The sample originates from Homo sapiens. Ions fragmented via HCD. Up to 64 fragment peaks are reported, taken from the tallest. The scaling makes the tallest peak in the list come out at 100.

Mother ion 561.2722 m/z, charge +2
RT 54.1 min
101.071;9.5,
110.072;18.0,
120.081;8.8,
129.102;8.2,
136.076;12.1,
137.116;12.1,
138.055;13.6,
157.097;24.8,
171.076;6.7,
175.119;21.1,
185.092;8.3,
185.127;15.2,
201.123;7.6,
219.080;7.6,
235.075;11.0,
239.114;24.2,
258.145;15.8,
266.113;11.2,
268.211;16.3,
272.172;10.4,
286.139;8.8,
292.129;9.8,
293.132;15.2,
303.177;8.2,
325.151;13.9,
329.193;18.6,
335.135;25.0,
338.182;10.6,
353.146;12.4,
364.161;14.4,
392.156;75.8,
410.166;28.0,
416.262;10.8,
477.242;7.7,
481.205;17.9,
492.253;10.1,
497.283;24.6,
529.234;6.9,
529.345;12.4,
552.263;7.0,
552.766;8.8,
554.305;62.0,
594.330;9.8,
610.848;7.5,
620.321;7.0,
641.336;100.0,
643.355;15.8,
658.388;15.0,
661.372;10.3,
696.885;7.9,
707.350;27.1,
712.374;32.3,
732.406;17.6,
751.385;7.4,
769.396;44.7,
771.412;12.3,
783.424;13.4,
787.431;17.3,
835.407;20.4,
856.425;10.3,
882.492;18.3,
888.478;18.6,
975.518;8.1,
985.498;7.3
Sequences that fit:
1) [Gln->pyro-Glu]-QGPSGASGPAGPR, probability 99%
Calculated mass: 1120.5261 Da
Precursor error: +3.3 ppm
Matched intensity: 53%
Taxon: Homo sapiens
Neutral mass: 1120.530 Da
Residues whose order the peaks leave open: Q1-G2, P9-A10
Annotated peaks:
101.071;9.5 = immonium Q,
110.072;18.0 = ?,
120.081;8.8 = ?,
129.102;8.2 = ?,
136.076;12.1 = ?,
137.116;12.1 = ?,
138.055;13.6 = ?,
157.097;24.8 = int PS-CO,
171.076;6.7 = ?,
175.119;21.1 = y1,
185.092;8.3 = int PS,
185.127;15.2 = ?,
201.123;7.6 = ?,
219.080;7.6 = ?,
235.075;11.0 = ?,
239.114;24.2 = ?,
258.145;15.8 = ?,
266.113;11.2 = b3,
268.211;16.3 = ?,
272.172;10.4 = y2,
286.139;8.8 = ?,
292.129;9.8 = ?,
293.132;15.2 = ?,
303.177;8.2 = ?,
325.151;13.9 = a4,
329.193;18.6 = y3,
335.135;25.0 = b4-H2O,
338.182;10.6 = ?,
353.146;12.4 = b4,
364.161;14.4 = ?,
392.156;75.8 = b5-H2O,
410.166;28.0 = b5,
416.262;10.8 = ?,
477.242;7.7 = y11^2+,
481.205;17.9 = b6,
492.253;10.1 = ?,
497.283;24.6 = y5,
529.234;6.9 = ?,
529.345;12.4 = ?,
552.263;7.0 = p-H2O^2+,
552.766;8.8 = p-H2O^2+ M+1,
554.305;62.0 = y6,
594.330;9.8 = ?,
610.848;7.5 = ?,
620.321;7.0 = ?,
641.336;100.0 = y7,
643.355;15.8 = ?,
658.388;15.0 = ?,
661.372;10.3 = ?,
696.885;7.9 = ?,
707.350;27.1 = ?,
712.374;32.3 = y8,
732.406;17.6 = ?,
751.385;7.4 = y9-H2O,
769.396;44.7 = y9,
771.412;12.3 = ?,
783.424;13.4 = ?,
787.431;17.3 = ?,
835.407;20.4 = ?,
856.425;10.3 = y10,
882.492;18.3 = ?,
888.478;18.6 = ?,
975.518;8.1 = ?,
985.498;7.3 = ?